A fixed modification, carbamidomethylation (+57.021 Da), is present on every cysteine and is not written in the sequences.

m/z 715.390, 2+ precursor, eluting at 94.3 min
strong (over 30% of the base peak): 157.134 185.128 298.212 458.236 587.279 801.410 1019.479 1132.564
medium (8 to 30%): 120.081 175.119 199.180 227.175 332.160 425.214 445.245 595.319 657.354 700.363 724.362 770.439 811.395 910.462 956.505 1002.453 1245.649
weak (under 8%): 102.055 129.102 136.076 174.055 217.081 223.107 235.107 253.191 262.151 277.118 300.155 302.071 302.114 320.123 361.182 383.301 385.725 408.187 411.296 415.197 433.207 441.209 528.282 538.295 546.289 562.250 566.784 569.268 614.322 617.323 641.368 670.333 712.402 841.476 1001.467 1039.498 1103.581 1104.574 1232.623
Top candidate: AILLW[Dioxidation]TLEPGER [strong]
Mods: dioxidation on W5 | Calculated monoisotopic mass: 1428.7613 Da | Share of listed intensity explained: 71% | Source protein: Annexin D1 (ANN1, Q9SYT0) | Location: 76-87 | Neutral mass: 1428.765 Da
Assigned peaks:
102.055 → imm(E)
157.134 → a2
175.119 → y1
185.128 → b2
199.180 → int IL-CO
227.175 → int IL
298.212 → b3
302.114 → int W[Dioxidation]T-H2O
320.123 → int W[Dioxidation]T
332.160 → int LW[Dioxidation]
361.182 → y3
383.301 → a4
411.296 → b4
415.197 → int LW[Dioxidation]T-H2O
433.207 → int LW[Dioxidation]T
441.209 → y4-NH3
445.245 → int LLW[Dioxidation]
458.236 → y4
546.289 → int LLW[Dioxidation]T
562.250 → int W[Dioxidation]TLE
566.784 → y9²⁺
569.268 → y5-H2O
587.279 → y5
614.322 → y10-H2O²⁺
700.363 → y6
712.402 → b6-H2O
801.410 → y7
1001.467 → y8-H2O
1002.453 → y8-NH3
1019.479 → y8
1132.564 → y9
1245.649 → y10

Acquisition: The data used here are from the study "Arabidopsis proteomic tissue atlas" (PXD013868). The sample was obtained from Arabidopsis thaliana. Sample conditions: strain: Columbia-0; genotype: wild type. The digestion used trypsin. Note that the data were acquired on Q Exactive HF with HCD fragmentation.